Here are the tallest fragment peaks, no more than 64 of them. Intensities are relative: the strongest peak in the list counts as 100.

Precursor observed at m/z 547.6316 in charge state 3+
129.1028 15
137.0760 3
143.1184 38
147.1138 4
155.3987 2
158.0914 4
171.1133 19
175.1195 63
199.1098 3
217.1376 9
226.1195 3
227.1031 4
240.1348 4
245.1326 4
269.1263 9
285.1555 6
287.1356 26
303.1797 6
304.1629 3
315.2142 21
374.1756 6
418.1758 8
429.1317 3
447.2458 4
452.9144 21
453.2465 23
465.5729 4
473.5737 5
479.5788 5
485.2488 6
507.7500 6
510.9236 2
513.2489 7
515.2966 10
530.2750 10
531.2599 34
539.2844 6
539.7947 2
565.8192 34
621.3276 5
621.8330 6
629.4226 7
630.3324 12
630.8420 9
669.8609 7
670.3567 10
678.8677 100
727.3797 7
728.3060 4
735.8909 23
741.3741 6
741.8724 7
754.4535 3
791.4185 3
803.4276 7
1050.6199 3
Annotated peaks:
| m/z | ion |
|---|---|
| 143.1184 | a2 |
| 158.0914 | y1-NH3 |
| 171.1133 | b2 |
| 175.1195 | y1 |
| 199.1098 | int PE-CO |
| 227.1031 | int PE |
| 285.1555 | b3 |
| 315.2142 | y5 2+ |
| 452.9144 | y12 3+ |
| 453.2465 | y12 3+ isotope |
| 515.2966 | y9 2+ |
| 565.8192 | y10 2+ |
| 621.8330 | y11-NH3 2+ |
| 629.4226 | y5 |
| 669.8609 | y12-H2O 2+ |
| 670.3567 | y12-NH3 2+ |
| 678.8677 | y12 2+ |
| 727.3797 | y13-NH3 2+ |
| 735.8909 | y13 2+ |
Leading candidate: GLNPETGVEDKRVAR
Confidence in the match: 99%
PTMs: none
Chemical formula: C68H117N23O24
Precursor error: +5.3 ppm
Share of listed intensity explained: 61%
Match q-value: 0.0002
Observed mass: 1639.873 Da
Order not fixed by the main ion series: G1-L2, P4-E5, G7-D10, K11-A14

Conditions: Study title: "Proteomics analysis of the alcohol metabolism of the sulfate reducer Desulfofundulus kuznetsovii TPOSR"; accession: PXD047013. Derived from Desulfofundulus sp. TPOSR. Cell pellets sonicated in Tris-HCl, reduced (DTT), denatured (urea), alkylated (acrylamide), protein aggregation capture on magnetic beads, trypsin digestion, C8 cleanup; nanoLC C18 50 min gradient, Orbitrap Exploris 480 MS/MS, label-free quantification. Experimental condition: strain: TPOSR (DSM 110707); genome: GCF_011393055.1; material: cells; treatment: lactate (20 mM) as electron donor; time: mid-exponential phase. The proteins had been digested by trypsin. How were the spectra acquired? On Orbitrap Exploris 480, using HCD.